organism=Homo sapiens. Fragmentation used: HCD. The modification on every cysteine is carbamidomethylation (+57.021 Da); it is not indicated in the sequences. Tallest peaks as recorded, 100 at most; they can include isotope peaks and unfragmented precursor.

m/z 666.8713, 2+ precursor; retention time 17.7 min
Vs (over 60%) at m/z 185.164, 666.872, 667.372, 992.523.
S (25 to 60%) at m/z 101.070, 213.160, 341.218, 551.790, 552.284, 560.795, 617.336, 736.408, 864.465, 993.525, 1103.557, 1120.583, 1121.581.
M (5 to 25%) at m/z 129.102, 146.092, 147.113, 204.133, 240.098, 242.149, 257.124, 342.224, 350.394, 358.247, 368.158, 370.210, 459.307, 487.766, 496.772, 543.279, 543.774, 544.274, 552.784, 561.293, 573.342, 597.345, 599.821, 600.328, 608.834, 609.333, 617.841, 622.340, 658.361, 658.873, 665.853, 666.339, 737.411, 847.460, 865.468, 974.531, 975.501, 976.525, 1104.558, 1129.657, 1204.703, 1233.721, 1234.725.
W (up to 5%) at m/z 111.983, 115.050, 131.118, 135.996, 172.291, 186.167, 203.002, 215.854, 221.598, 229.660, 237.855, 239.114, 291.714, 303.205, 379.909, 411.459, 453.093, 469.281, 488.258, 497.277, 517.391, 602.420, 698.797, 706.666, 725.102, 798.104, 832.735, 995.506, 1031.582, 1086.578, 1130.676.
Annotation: imm. Q = 101.070, y1-H2O = 129.102, y1 = 147.113, a2 = 185.164, a2 M+1 = 186.167, y2 = 204.133, b2 = 213.160, int. LQ = 242.149, int. QQ = 257.124, y3 = 303.205, b3 = 341.218, b3 M+1 = 342.224, int. LQQ = 370.210, y4 = 459.307, b4 = 469.281, y8-NH3++ = 488.258, y8++ = 496.772, y8++ M+1 = 497.277, y9-NH3++ = 552.284, y9-NH3++ M+1 = 552.784, y9++ = 560.795, y9++ M+1 = 561.293, y5 = 573.342, y10++ = 617.336, y10++ M+1 = 617.841, p-NH3++ = 658.361, p++ = 666.872, p++ M+1 = 667.372, y6 = 736.408, y6 M+1 = 737.411, y7 = 864.465, y7 M+1 = 865.468, y8-NH3 = 975.501, y8 = 992.523, y8 M+1 = 993.525, y9-NH3 = 1103.557, y9-NH3 M+1 = 1104.558, y9 = 1120.583, y9 M+1 = 1121.581
Putative peptide: VLQQQYNRVGK, 99%
Molecular formula: C58H97N19O17
Error: -2.2 ppm
Intensity explained: 77%
Backbone bonds with an ion: 10 of 10
Protein: Talin-1 (TLN1, Q9Y490)
Position in protein: 431-441
Protein's organism: Homo sapiens
Neutral mass: 1331.728 Da